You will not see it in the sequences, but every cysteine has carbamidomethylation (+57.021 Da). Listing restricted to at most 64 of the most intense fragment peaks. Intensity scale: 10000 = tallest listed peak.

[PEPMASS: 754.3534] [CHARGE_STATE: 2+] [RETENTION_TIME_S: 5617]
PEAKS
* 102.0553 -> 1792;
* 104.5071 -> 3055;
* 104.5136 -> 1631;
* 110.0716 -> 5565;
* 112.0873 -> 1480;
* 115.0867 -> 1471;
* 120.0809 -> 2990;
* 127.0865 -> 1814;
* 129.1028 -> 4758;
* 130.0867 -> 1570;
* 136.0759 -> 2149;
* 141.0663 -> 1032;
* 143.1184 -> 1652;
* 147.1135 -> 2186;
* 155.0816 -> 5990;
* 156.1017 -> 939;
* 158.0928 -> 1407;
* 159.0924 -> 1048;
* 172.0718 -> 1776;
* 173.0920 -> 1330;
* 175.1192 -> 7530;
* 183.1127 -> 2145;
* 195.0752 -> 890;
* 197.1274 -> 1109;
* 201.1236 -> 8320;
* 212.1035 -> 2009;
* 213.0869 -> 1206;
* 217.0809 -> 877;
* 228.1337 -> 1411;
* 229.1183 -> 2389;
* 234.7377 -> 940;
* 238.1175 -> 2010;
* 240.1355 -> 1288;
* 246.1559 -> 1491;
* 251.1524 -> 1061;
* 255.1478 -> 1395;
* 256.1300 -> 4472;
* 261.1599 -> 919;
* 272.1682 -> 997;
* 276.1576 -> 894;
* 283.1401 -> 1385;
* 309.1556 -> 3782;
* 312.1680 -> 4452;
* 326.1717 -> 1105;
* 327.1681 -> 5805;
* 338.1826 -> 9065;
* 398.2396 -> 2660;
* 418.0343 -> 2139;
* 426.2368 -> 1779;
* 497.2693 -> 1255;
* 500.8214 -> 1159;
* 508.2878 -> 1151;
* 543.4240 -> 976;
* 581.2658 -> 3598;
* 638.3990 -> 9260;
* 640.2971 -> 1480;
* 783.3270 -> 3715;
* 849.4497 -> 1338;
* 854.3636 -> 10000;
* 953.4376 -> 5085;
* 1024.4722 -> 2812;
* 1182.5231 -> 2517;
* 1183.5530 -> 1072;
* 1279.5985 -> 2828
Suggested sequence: EVPGTAVASDQDYR
Confidence: secure, 99%
Chemical formula: C63H98N18O25
Calculated monoisotopic mass: 1506.6951 Da
Error: -1.9 ppm
Explained intensity: 47%
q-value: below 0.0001
Source protein: HAD hydrolase, family IIB (L490_0709, A0ABR4RGF1)
Position in protein: 119-132
Organism: Bordetella bronchiseptica
Precursor neutral mass: 1506.692 Da
Order not fixed by the main ion series: E1-V2, G4-T5, S9-D10, Q11-D12
Labelled peaks:
mz,ion
854.3636,y7+
338.1826,y2+
201.1236,a2+
175.1192,y1+
327.1681,int. PGTA
953.4376,y8+
256.1300,int. PGT
783.3270,y6+
581.2658,y4+
1279.5985,y12+
1024.4722,y9+
229.1183,b2+
136.0759,immonium Y
238.1175,int. PGT-H2O
102.0553,a1+
426.2368,int. PGTAV
112.0873,immonium R-NH3
640.2971,y12++
158.0928,y1-NH3+
497.2693,int. PGTAVA
326.1717,b3+

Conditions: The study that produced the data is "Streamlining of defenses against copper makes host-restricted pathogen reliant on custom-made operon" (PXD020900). Material from Bordetella bronchiseptica was analysed. Conditions of this sample: material: cells; medium: Stainer-Scholte medium. Proteins were digested with trypsin. Data were collected on Q Exactive.